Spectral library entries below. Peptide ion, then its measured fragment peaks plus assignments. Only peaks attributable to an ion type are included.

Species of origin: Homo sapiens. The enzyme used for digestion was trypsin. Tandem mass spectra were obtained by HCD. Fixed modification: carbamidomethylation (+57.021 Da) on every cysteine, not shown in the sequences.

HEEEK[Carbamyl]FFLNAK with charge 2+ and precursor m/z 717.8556
- 110.071 = 1000 imm(H)
- 120.081 = 360 imm(F)
- 129.102 = 233 y1-H2O
- 130.086 = 101 y1-NH3
- 147.113 = 188 y1
- 200.139 = 31 y2-H2O
- 201.123 = 300 y2-NH3
- 218.149 = 225 y2
- 228.135 = 32 int(LN)
- 239.114 = 153 a2
- 249.098 = 172 b2-H2O
- 267.108 = 541 b2
- 315.167 = 102 y3-NH3
- 332.193 = 187 y3
- 378.138 = 91 b3-H2O
- 396.150 = 46 b3
- 445.275 = 111 y4
- 525.193 = 41 b4
- 592.343 = 94 y5
- 709.335 = 188 precursor-NH3++
- 739.408 = 54 y6
- 843.365 = 39 b6
- 990.428 = 37 b7
Estimated probability: 95%

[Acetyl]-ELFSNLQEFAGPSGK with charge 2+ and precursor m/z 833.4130
- 120.081 = 435 imm(F)
- 129.102 = 101 y1-H2O
- 257.149 = 875 a2
- 267.132 = 191 b2-H2O
- 285.145 = 713 b2
- 388.219 = 281 y4
- 414.202 = 138 b3-H2O
- 432.216 = 121 b3
- 445.241 = 518 y5
- 516.277 = 211 y6
- 663.340 = 339 y7
- 792.395 = 356 y8
- 920.450 = 635 y9
- 1033.539 = 310 y10
- 1147.568 = 487 y11
- 1234.602 = 1000 y12
- 1381.665 = 665 y13
Estimated probability: 99%

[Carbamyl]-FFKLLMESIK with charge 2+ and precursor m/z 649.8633
- 120.081 = 1000 imm(F)
- 129.102 = 248 y1-H2O
- 130.086 = 66 y1-NH3
- 147.113 = 142 y1
- 199.180 = 86 int(LL-CO)
- 227.175 = 43 int(LL)
- 245.131 = 14 int(LM)
- 260.196 = 37 y2
- 261.091 = 18 int(ME)
- 276.170 = 44 int(FK)
- 330.109 = 17 int(MES-H2O)
- 347.227 = 89 y3
- 348.120 = 31 int(MES)
- 449.218 = 73 b3-NH3
- 458.260 = 15 y4-H2O
- 466.244 = 135 b3
- 476.271 = 72 y4
- 481.290 = 39 y8++
- 554.825 = 17 y9++
- 579.326 = 12 b4
- 607.311 = 183 y5
- 720.394 = 380 y6
- 833.479 = 338 y7
- 961.571 = 146 y8
Estimated probability: 99%